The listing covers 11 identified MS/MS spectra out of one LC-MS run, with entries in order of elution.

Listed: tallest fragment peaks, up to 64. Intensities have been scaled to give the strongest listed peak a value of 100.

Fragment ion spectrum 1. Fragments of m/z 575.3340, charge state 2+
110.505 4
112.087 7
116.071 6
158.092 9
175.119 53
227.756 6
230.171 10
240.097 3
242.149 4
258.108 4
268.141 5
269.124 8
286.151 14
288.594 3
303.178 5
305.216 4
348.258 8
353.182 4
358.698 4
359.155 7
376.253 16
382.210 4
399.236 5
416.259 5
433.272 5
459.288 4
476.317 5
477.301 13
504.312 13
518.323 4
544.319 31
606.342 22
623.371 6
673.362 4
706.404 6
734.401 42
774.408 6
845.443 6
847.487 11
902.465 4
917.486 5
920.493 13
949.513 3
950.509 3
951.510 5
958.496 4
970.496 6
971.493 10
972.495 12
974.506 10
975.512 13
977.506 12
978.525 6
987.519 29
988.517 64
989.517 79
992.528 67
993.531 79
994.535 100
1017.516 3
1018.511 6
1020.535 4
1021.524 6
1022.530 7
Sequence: [+304.2071]-ATEQLQR
Conf.: 99%
Fragment matches: 112.087 imm. R-17; 158.092 y1-17; 175.119 y1; 286.151 y2-17; 303.178 y2; 305.216 intact tag; 348.258 a1; 359.155 TEQ internal; 376.253 b1; 399.236 y3-17; 416.259 y3; 459.288 b2-18; 477.301 b2; 544.319 y4; 606.342 b3; 673.362 y5; 706.404 a4; 734.401 b4; 774.408 y6; 847.487 b5

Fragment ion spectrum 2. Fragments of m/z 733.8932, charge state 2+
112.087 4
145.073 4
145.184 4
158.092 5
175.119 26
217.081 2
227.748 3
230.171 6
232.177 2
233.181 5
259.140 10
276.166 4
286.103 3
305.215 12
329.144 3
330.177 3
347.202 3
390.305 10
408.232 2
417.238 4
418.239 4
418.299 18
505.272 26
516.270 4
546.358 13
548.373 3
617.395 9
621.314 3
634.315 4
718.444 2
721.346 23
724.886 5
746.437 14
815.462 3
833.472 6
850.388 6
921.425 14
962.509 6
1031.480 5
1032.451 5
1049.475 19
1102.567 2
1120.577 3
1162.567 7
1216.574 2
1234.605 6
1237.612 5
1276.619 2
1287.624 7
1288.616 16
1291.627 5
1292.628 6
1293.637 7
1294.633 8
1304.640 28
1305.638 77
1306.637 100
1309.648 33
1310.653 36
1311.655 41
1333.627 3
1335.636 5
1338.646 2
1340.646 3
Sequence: [+304.2071]-LQAESESAATR
Conf.: 99%
Fragment matches: 112.087 imm. R-17; 158.092 y1-17; 175.119 y1; 259.140 y2-17; 276.166 y2; 305.215 intact tag; 329.144 QAE internal; 330.177 y3-17; 347.202 y3; 390.305 a1; 418.239 y4; 418.299 b1; 505.272 y5; 546.358 b2; 617.395 b3; 634.315 y6; 718.444 a4; 721.346 y7; 724.886 prec-18^2; 746.437 b4; 815.462 b5-18; 833.472 b5; 850.388 y8; 921.425 y9; 962.509 b6; 1031.480 y10-18; 1032.451 y10-17; 1049.475 y10; 1102.567 b8-18; 1120.577 b8

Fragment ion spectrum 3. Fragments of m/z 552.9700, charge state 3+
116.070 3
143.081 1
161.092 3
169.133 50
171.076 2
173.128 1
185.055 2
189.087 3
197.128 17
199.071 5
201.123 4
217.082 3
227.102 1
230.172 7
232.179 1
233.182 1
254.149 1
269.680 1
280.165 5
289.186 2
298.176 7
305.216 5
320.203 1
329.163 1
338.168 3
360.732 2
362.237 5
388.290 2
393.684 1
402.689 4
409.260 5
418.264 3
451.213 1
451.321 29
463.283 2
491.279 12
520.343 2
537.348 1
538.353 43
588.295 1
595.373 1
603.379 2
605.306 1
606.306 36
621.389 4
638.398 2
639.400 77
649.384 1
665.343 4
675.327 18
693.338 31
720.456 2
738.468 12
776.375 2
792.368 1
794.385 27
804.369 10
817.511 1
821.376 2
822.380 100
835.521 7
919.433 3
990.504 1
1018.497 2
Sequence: [+304.2071]-GEDSEPVTSK[+304.2071]
Conf.: 99%
Fragment matches: 161.092 TS-28 internal; 169.133 PV-28 internal; 171.076 TS-18 internal; 173.128 VT-28 internal; 189.087 TS internal; 197.128 PV internal; 199.071 SE-18 internal; 201.123 VT internal; 217.082 SE internal; 227.102 EP internal; 269.680 y2^2; 280.165 PVT-18 internal; 298.176 PVT internal; 305.216 intact tag; 320.203 y3^2; 360.732 y4-18^2; 362.237 b1; 409.260 y5-18^2; 418.264 y5^2; 451.321 y1; 463.283 a2; 491.279 b2; 520.343 y2-18; 538.353 y2; 588.295 b3-18; 606.306 b3; 621.389 y3-18; 639.400 y3; 665.343 a4; 675.327 b4-18; 693.338 b4; 720.456 y4-18; 738.468 y4; 794.385 a5; 804.369 b5-18; 817.511 y5-18; 822.380 b5; 835.521 y5; 919.433 b6; 990.504 a7; 1018.497 b7

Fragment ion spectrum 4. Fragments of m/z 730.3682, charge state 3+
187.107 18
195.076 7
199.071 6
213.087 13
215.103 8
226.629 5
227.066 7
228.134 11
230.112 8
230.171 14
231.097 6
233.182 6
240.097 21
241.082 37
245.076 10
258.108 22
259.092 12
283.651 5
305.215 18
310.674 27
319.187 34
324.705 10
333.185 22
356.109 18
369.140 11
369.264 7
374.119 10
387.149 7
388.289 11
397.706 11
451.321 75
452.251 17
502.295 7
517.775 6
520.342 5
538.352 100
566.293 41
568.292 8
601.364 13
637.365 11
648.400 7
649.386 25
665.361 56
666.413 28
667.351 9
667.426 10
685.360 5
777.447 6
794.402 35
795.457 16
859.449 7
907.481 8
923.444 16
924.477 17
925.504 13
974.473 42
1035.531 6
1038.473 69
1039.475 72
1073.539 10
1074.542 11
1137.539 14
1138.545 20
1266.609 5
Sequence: [+304.2071]-M[+15.9949]NVEEDVQEEQSK[+304.2071]
Conf.: 99%
Fragment matches: 187.107 DV-28 internal; 215.103 DV internal; 227.066 ED-18 internal; 228.134 VQ internal; 230.112 QE-28 internal; 231.097 EE-28 internal; 240.097 QE-18 internal; 241.082 EE-18 internal; 245.076 ED internal; 258.108 QE internal; 259.092 EE internal; 305.215 intact tag; 324.705 y3-18^2; 356.109 EED-18 internal; 369.140 QEE-18 internal; 374.119 EED internal; 387.149 QEE internal; 451.321 y1; 452.251 b1; 502.295 b2-64; 517.775 y6-18^2; 520.342 y2-18; 538.352 y2; 566.293 b2; 601.364 b3-64; 637.365 a3; 648.400 y3-18; 649.386 y3-17; 665.361 b3; 666.413 y3; 777.447 y4-18; 794.402 b4; 795.457 y4; 859.449 b5-64; 923.444 b5; 974.473 b6-64; 1035.531 y6-17; 1038.473 b6; 1039.475 b6 M+1; 1073.539 b7-64; 1074.542 b7-64 M+1; 1137.539 b7

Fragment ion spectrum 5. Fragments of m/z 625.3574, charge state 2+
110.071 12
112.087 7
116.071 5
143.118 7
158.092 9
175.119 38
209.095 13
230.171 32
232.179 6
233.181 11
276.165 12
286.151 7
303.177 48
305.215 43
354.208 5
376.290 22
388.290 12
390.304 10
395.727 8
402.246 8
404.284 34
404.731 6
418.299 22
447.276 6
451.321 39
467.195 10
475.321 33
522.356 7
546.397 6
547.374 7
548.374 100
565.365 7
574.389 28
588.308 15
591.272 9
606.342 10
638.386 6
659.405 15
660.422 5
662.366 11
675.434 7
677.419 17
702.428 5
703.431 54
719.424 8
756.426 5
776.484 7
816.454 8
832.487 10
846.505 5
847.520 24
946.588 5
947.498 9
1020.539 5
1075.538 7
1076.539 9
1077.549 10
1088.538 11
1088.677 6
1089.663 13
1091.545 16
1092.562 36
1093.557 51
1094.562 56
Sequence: [+304.2071]-ETALENIR
Conf.: 90%
Fragment matches: 112.087 imm. R-17; 158.092 y1-17; 175.119 y1; 305.215 intact tag; 402.246 y3; 606.342 b3; 719.424 b4; 816.454 y7

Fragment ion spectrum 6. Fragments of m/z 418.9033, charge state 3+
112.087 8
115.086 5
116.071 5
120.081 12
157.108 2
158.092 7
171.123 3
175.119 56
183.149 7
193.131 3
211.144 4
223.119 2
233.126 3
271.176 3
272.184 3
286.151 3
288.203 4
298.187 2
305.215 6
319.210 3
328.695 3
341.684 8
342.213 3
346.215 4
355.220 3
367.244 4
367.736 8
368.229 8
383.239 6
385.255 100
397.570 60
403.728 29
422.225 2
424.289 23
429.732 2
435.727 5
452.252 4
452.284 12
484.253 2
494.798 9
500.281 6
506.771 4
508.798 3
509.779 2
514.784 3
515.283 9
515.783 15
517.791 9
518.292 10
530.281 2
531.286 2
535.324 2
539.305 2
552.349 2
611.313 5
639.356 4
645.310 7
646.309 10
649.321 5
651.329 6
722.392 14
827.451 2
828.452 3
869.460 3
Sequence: [+304.2071]-FM[+15.9949]RDPIR
Conf.: 99%
Fragment matches: 112.087 imm. R-17; 120.081 imm. F; 157.108 y1-18; 158.092 y1-17; 175.119 y1; 183.149 PI-28 internal; 193.131 y3^2; 211.144 PI internal; 271.176 y2-17; 288.203 y2; 305.215 intact tag; 328.695 y5^2; 367.244 y3-18; 368.229 y3-17; 385.255 y3; 397.570 prec-64^3; 424.289 a1; 435.727 b4^2; 452.284 b1; 484.253 b5^2; 500.281 y4; 639.356 y5-17

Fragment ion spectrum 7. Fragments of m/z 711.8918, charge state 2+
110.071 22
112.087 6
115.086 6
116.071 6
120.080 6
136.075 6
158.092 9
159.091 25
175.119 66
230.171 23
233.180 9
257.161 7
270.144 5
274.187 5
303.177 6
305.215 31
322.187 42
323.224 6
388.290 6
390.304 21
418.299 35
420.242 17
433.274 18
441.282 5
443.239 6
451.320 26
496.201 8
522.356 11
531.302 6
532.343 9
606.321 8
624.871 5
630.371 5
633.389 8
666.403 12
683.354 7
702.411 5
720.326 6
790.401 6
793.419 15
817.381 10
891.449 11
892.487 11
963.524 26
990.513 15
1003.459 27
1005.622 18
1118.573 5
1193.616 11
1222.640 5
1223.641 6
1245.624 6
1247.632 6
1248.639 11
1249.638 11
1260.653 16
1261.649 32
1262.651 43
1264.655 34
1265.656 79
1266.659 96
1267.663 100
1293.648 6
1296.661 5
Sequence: [+304.2071]-QVTC[+57.0215]VAWVR
Conf.: 90%
Fragment matches: 112.087 imm. R-17; 158.092 y1-17; 159.091 imm. W; 175.119 y1; 257.161 y2-17; 274.187 y2; 305.215 intact tag; 433.274 b1; 443.239 y3-17; 531.302 y4; 532.343 b2; 630.371 y5; 633.389 b3; 790.401 y6; 793.419 b4; 891.449 y7; 892.487 b5; 963.524 b6; 990.513 y8

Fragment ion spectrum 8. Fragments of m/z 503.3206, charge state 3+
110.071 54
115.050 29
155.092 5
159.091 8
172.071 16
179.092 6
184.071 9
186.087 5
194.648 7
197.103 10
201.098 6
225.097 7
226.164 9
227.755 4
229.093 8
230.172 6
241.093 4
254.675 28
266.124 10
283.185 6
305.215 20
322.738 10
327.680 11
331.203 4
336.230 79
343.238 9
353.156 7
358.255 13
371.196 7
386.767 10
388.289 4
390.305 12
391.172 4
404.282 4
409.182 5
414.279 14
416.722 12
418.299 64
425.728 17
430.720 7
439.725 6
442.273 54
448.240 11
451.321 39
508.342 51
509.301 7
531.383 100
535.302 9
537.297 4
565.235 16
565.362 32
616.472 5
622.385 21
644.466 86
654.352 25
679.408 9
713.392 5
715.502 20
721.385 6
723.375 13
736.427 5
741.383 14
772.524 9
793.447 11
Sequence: [+304.2071]-LILAGGGGGGK[+304.2071]
Conf.: 99%
Fragment matches: 115.050 GG internal; 172.071 GGG internal; 186.087 AGG internal; 226.164 y1^2; 229.093 GGGG internal; 254.675 y2^2; 283.185 y3^2; 305.215 intact tag; 390.305 a1; 418.299 b1; 451.321 y1; 508.342 y2; 531.383 b2; 565.362 y3; 616.472 a3; 622.385 y4; 644.466 b3; 679.408 y5; 715.502 b4; 736.427 y6; 772.524 b5; 793.447 y7

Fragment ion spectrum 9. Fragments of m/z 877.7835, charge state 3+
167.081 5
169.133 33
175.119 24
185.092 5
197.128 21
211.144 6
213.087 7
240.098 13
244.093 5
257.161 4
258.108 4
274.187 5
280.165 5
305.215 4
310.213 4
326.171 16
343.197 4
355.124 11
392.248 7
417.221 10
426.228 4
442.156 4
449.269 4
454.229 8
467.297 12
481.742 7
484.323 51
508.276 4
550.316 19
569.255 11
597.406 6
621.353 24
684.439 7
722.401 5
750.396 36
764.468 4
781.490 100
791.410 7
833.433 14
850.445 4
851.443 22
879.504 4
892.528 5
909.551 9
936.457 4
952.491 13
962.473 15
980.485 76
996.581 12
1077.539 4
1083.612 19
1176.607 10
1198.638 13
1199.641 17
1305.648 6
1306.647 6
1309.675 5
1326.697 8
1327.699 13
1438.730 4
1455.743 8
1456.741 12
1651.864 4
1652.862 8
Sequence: [+304.2071]-SGTAETEPVEQDSSQPSLPLVR
Conf.: 99%
Fragment matches: 167.081 PS-18 internal; 169.133 PV-28 internal; 175.119 y1; 185.092 PS internal; 197.128 PV internal; 211.144 LP internal; 240.098 EQ-18 internal; 244.093 QD internal; 257.161 y2-17; 258.108 EQ internal; 274.187 y2; 305.215 intact tag; 310.213 PLV internal; 326.171 EPV internal; 392.248 b1; 449.269 b2; 454.229 PVEQ internal; 467.297 y4-17; 484.323 y4; 550.316 b3; 569.255 PVEQD internal; 597.406 y5; 621.353 b4; 684.439 y6; 722.401 a5; 750.396 b5; 764.468 y7-17; 781.490 y7; 833.433 b6-18; 851.443 b6; 892.528 y8-17; 909.551 y8; 952.491 a7; 962.473 b7-18; 980.485 b7; 996.581 y9; 1077.539 b8; 1083.612 y10; 1176.607 b9; 1198.638 y11; 1199.641 y11 M+1; 1305.648 b10; 1306.647 b10 M+1; 1309.675 y12-17; 1326.697 y12; 1327.699 y12 M+1; 1455.743 y13; 1456.741 y13 M+1; 1651.864 y15

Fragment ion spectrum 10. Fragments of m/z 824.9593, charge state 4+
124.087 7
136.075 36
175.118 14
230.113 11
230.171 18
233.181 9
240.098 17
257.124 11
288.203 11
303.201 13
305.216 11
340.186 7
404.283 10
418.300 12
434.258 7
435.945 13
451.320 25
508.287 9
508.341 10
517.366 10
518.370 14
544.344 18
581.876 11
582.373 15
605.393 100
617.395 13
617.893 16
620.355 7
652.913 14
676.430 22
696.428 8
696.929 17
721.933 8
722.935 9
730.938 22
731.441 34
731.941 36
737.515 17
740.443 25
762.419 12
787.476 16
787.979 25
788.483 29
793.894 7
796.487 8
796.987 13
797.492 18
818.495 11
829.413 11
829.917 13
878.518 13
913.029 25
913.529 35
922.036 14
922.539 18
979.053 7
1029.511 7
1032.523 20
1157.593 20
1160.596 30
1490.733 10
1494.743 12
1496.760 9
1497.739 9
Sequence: [+304.2071]-K[+304.2071]PQTVAASSIYSMYTQQQAPGK[+304.2071]
Conf.: 90%
Fragment matches: 136.075 imm. Y; 230.113 AAS internal; 303.201 y3^2; 305.216 intact tag; 451.320 y1; 508.341 y2; 581.876 b5^2; 582.373 b5^2 M+1; 605.393 y3; 617.395 b6^2; 617.893 b6^2 M+1; 652.913 b7^2; 676.430 y4; 696.428 b8^2; 730.938 b9-18^2; 731.441 b9-18^2 M+1; 731.941 b9-18^2 M+2; 737.515 b1; 787.979 b10-17^2; 788.483 b10-17^2 M+1; 796.487 b10^2; 796.987 b10^2 M+1; 797.492 b10^2 M+2; 913.029 b12-17^2; 913.529 b12-17^2 M+1; 1032.523 y16^2

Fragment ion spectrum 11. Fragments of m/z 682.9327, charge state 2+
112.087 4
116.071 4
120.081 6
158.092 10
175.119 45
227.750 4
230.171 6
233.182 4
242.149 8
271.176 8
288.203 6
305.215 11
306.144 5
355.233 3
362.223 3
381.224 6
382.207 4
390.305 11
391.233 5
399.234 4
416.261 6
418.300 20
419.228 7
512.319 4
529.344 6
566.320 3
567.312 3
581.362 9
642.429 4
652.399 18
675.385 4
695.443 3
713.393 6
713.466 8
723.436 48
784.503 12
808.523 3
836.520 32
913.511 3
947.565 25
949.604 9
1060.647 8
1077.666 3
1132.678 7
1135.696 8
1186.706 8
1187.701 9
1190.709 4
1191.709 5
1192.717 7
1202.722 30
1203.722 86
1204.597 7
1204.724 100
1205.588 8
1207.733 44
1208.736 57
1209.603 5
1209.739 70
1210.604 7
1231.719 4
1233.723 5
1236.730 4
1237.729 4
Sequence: [+304.2071]-LYAAIIQLR
Conf.: 99%
Fragment matches: 112.087 imm. R-17; 158.092 y1-17; 175.119 y1; 271.176 y2-17; 288.203 y2; 305.215 intact tag; 306.144 YAA internal; 355.233 IIQ internal; 390.305 a1; 399.234 y3-17; 416.261 y3; 418.300 b1; 419.228 YAAI internal; 512.319 y4-17; 529.344 y4; 581.362 b2; 642.429 y5; 652.399 b3; 695.443 a4; 713.466 y6; 723.436 b4; 784.503 y7; 808.523 a5; 836.520 b5; 947.565 y8; 949.604 b6; 1077.666 b7

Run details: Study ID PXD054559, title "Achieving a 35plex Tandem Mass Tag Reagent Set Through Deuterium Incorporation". In terms of species, the sample is from Homo sapiens. Experimental condition: material: cells. Digest: trypsin. Fragmentation by HCD.